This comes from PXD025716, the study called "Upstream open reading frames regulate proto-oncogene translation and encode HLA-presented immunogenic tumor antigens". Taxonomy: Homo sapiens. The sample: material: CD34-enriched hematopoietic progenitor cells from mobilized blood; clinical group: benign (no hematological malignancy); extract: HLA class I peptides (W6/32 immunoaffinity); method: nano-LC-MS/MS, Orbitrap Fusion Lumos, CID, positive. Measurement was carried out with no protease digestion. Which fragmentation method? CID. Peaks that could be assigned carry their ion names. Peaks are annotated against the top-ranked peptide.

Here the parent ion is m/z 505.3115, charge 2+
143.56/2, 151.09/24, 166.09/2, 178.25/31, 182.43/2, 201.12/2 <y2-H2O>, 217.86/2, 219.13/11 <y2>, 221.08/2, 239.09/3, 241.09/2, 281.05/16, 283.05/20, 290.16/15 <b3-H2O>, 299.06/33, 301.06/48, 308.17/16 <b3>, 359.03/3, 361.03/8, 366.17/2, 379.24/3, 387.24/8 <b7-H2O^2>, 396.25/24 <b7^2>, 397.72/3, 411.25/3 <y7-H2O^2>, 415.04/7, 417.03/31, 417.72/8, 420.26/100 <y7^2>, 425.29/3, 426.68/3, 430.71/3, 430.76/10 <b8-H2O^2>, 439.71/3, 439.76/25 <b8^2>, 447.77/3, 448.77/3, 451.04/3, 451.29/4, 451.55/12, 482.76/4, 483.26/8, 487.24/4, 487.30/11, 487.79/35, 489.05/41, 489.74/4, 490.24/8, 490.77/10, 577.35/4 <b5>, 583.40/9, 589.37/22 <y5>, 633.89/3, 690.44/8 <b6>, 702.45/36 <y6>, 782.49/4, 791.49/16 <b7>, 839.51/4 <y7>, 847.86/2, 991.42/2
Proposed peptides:
1) GLHLRLTSL, 99%
PTMs: none | Precursor mass error: +0.4 ppm | Share of listed intensity explained: 41% | Cleavages seen: 7 of 8 | Protein's organism: Homo sapiens | Order taken from the database: G1-L2